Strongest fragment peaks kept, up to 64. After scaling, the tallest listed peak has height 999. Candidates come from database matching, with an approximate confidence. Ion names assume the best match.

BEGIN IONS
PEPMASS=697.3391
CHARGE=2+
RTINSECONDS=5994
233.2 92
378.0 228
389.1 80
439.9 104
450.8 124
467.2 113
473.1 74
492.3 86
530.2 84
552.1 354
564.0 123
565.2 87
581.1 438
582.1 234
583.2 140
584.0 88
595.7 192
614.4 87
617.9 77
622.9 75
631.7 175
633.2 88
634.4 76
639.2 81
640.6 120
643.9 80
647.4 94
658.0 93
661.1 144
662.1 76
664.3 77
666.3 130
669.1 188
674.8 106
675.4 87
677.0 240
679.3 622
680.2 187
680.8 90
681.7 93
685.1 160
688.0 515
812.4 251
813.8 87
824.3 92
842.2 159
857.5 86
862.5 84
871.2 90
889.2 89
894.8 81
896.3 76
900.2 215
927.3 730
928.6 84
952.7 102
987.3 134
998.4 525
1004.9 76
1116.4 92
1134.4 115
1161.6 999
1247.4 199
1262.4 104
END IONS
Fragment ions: y(3) at 389.1, y(4) at 552.1, y(6) at 812.4, y(7) at 927.3, y(8) at 998.4, y(9) at 1161.6, y(9)++ at 581.1, y(10) at 1262.4, y(10)++ at 631.7, b(4) at 467.2, b(7) at 842.2, b(9) at 1134.4, b(10) at 1247.4, y(10)-H2O++ at 622.9, b(3)-H2O at 378.0, b(7)-H2O at 824.3, b(8)-H2O at 987.3, b(9)-H2O at 1116.4, parent-H2O++ at 688.0
Putative peptide: MTYADLFYEIK
Assignment confidence: 99%
Precursor error: +0.1 ppm
Matched intensity: 49%
Cleavages seen: 9 of 10
Order taken from the database: L6-F7

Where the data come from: The digest was prepared with trypsin. MS instrument: Orbitrap Fusion Lumos | fragmentation: CID. Fragment masses are of low resolution, good to about 0.5 m/z.